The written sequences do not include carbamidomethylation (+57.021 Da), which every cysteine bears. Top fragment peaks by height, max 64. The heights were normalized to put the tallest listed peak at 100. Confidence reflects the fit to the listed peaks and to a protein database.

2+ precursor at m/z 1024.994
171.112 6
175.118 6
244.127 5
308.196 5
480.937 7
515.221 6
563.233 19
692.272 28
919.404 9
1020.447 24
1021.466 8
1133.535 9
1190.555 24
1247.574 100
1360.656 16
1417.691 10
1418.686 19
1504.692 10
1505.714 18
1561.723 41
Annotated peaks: 175.12 y1 +R, 563.23 y4 +NNC, 692.27 y5 +E, 919.40 y7 +NI, 1020.45 y8 +T, 1133.54 y9 +L, 1190.56 y10 +G, 1247.57 y11 +G, 1360.66 y12 +I, 1417.69 y13 +G, 1561.72 y15 +GS, 171.11 b2 +IG, 244.13 internal GVS
Proposed sequence: IGVSMGSGIGGLTNIENNCR, 99%
PTMs: only the fixed ones
Theoretical neutral mass: 2047.9779 Da
Intensity explained: 80%
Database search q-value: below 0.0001
Measured neutral mass: 2047.973 Da
Order taken from the database: I1-G2, V3-M5, G6-S7, N14-I15, N17-C19

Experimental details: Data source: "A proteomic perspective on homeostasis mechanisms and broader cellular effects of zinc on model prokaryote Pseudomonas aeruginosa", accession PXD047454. Source organism: Pseudomonas aeruginosa PAO1. Sample details: material: cells; medium: M9 minimal medium; time: 16 h (mid-log phase). Proteolytic enzyme: trypsin. Run on Q Exactive.